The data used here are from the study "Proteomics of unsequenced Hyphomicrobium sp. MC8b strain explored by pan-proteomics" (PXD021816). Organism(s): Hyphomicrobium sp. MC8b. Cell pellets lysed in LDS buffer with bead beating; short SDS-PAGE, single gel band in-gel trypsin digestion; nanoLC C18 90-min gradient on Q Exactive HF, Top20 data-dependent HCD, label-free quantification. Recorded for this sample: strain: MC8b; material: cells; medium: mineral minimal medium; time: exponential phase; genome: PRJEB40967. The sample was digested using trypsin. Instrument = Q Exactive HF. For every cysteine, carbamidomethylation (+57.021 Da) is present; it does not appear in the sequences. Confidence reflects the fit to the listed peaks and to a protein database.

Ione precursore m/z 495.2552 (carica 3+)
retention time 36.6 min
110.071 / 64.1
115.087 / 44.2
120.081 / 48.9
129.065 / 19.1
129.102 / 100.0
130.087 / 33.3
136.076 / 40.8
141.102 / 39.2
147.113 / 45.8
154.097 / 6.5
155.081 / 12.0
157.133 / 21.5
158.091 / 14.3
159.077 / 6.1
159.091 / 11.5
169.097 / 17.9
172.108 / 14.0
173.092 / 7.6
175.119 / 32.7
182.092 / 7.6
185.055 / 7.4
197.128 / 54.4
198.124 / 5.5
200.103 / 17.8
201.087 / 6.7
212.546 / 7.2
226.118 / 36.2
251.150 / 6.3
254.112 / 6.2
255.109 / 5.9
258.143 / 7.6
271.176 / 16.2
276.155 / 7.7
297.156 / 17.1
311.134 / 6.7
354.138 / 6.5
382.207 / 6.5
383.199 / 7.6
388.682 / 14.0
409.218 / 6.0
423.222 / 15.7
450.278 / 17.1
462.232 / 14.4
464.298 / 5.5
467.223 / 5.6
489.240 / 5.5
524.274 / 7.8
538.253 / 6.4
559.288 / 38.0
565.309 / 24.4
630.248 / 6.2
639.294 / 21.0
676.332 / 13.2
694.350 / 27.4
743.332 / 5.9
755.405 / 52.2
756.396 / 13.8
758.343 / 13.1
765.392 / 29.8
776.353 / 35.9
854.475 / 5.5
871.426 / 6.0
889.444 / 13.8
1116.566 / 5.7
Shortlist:
1. APQAAGVIHTDFEK (99%)
Theoretical neutral mass: 1482.7467 Da; Precursor mass error: -2.0 ppm; Bond coverage: 10 of 13; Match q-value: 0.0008; Protein match: Ribosome-binding ATPase YchF (ychF, N0BFL8); Measured neutral mass: 1482.744 Da
Assignments: 110.071: Imm-H, 120.081: Imm-F, 129.102: y1-H2O+, 130.087: y1-NH3+, 141.102: a2+, 147.113: y1+, 169.097: b2+, 200.103: int. AAG, 258.143: y2-H2O+, 276.155: y2+, 297.156: b3+, 354.138: int. HTD, 388.682: y6++, 423.222: y3+, 467.223: int. IHTD, 538.253: y4+, 639.294: y5+, 758.343: y6-H2O+, 776.353: y6+, 871.426: y7-H2O+, 889.444: y7+, 1116.566: y10+